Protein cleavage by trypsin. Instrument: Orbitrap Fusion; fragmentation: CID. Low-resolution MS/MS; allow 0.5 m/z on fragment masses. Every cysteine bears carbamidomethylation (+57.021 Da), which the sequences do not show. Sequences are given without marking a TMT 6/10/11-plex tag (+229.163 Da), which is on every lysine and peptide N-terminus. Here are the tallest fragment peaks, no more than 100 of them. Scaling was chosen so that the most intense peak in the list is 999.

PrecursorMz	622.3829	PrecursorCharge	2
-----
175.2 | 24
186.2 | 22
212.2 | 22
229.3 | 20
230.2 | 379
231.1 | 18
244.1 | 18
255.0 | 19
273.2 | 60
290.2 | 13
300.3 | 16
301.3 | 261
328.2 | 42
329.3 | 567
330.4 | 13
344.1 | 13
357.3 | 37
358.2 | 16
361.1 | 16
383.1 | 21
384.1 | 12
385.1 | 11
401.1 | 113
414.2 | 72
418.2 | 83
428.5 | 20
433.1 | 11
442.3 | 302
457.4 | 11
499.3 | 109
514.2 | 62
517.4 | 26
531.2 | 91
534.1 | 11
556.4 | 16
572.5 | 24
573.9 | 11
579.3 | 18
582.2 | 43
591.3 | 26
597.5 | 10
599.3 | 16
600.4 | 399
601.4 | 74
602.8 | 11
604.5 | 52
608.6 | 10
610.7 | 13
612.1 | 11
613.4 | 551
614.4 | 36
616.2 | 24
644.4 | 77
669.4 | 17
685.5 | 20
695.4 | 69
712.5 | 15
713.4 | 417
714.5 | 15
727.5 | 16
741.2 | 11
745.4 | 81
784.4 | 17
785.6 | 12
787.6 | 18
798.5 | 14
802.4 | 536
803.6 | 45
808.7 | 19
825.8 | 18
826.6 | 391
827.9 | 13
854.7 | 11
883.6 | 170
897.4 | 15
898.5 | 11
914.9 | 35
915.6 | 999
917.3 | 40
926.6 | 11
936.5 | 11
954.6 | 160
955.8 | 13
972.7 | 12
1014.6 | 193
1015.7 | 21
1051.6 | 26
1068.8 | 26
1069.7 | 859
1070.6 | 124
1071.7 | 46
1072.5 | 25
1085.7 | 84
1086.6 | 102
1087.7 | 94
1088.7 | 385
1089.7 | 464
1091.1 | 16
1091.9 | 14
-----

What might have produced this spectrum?
VIGTLLGADR
Chance of being right: 0.99
Not ruled out: n/a

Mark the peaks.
{"y1+": 175.2, "y2-NH3+": 273.2, "a1+": 301.3, "b1+": 329.3, "y4-NH3+": 401.1, "y4+": 418.2, "b2+": 442.3, "b3+": 499.3, "y5+": 531.2, "a4+": 572.5, "b4+": 600.4, "b4+ M+1": 601.4, "prec-H2O++": 613.4, "y6+": 644.4, "b5-H2O+": 695.4, "b5+": 713.4, "b5+ M+1": 714.5, "y7+": 745.4, "y8+": 802.4, "y8+ M+1": 803.6, "b6+": 826.6, "b7+": 883.6, "y9+": 915.6, "b8+": 954.6, "b9-H2O+": 1051.6, "b9+": 1069.7, "b9+ M+1": 1070.6}

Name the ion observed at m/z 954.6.
What appears at m/z 954.6 is b8+, namely the first 8 residues (VIGTLLGA), charge 1+.

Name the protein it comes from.
Eukaryotic translation initiation factor 3 subunit F (PAPYR_5136, A0ABQ8UM62), residues 524 to 533.